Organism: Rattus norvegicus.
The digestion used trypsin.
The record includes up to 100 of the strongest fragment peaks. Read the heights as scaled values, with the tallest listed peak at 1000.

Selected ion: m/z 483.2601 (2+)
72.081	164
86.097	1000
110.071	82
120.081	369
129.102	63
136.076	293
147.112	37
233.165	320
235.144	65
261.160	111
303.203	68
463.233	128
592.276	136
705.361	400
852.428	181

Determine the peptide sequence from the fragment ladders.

Converting the precursor at m/z 483.2601 (2+) to neutral mass gives 964.506 Da.

y series | from C-terminus | start H2O + H+ (19.018):
y1 147.112: +128.094 = K
y ion 303.203: +156.091 = a gap consistent with R, or G + V
y ion 463.233: +160.030 = C(+57.02)
y ion 592.276: +129.043 = E
y ion 705.361: +113.085 = L/I
y ion 852.428: +147.067 = F
Remaining mass between the last y ion and MH+: 113.08 = L/I

Result: LFLEC[+57.0215][156.091]K, incomplete where a mass is shown. Leu and Ile weigh the same, so both are written L.

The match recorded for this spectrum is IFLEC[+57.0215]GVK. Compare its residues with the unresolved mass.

156.091: GV, 156.090 by calculation
Calculated mass 964.505 Da; observed 964.506 Da.

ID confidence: almost certain, 99%
Assignments:
72.081 → imm(V)
86.097 → imm(L/I)
120.081 → imm(F)
129.102 → y1-H2O
147.112 → y1
233.165 → a2
261.160 → b2
303.203 → y3
463.233 → y4
592.276 → y5
705.361 → y6
852.428 → y7